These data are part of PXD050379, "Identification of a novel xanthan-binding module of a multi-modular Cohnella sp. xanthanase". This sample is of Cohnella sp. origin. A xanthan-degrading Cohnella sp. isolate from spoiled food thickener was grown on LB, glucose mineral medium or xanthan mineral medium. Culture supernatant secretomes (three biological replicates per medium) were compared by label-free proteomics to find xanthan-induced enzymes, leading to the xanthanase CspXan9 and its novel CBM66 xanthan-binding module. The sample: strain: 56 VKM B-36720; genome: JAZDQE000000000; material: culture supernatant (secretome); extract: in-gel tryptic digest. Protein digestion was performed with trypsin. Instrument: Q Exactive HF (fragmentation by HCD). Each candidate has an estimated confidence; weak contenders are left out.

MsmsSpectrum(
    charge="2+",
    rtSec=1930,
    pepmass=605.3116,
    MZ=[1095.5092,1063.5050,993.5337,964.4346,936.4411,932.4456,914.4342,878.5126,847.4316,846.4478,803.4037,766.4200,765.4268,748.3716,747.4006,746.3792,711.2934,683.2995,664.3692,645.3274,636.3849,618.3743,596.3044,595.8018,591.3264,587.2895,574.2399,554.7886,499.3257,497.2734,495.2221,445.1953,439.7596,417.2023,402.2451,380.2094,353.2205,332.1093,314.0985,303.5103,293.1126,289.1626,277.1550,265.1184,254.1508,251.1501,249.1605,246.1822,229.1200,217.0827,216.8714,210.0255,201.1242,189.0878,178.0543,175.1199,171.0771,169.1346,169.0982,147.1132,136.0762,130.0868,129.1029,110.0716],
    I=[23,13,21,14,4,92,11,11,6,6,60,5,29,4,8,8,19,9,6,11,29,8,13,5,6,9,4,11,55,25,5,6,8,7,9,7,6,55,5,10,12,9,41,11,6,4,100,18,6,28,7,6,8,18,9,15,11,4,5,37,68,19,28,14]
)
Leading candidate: TDDLEHPGVVK (confidence 0.65); or TDDIEHPGVVK (confidence 0.30)
The I/L forms fit the peaks equally well.
Ion assignments, assuming the first:
mz,ion
147.1132,y1+ +K
246.1822,y2+ +V
499.3257,y5+ +PGV
636.3849,y6+ +H
765.4268,y7+ +E
878.5126,y8+ +L
439.7596,y8++
993.5337,y9+ +D
497.2734,y9++
554.7886,y10++ +D
217.0827,b2+ +TD
332.1093,b3+ +D
445.1953,b4+ +L
574.2399,b5+ +E
711.2934,b6+ +H
964.4346,b9+ +PGV
1063.5050,b10+ +V
129.1029,y1-H2O+
130.0868,y1-NH3+
314.0985,b3-H2O+
189.0878,a2+
417.2023,a4+
683.2995,a6+
936.4411,a9+
596.3044,prec-H2O++
201.1242,int(DL-CO)
229.1200,int(DL)
254.1508,int(PGV)
353.2205,int(PGVV)
495.2221,int(DLEH)
110.0716,imm(H)